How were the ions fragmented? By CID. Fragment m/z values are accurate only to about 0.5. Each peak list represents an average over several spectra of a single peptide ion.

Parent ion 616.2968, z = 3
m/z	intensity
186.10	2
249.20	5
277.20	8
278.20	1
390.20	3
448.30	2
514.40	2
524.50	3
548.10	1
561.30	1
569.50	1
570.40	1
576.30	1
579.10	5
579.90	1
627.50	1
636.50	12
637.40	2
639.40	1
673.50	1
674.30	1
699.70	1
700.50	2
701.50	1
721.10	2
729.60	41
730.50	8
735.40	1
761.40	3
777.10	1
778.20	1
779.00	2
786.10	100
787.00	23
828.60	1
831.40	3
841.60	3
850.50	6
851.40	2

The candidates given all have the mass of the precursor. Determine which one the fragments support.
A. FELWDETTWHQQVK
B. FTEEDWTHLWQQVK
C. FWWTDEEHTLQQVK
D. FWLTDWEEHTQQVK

Pick A, FELWDETTWHQQVK. Matched b and y fragment ions: 11 for A, 5 for B, 2 for C and 4 for D.

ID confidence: secure, 99%
Explained peaks:
579.10 y9(2+)
636.50 y10(2+) +D
729.60 y11(2+) +W
786.10 y12(2+) +L
524.50 y12(3+)
850.50 y13(2+) +E
277.20 b2 +FE
390.20 b3 +L
841.60 y13-18(2+)
249.20 a2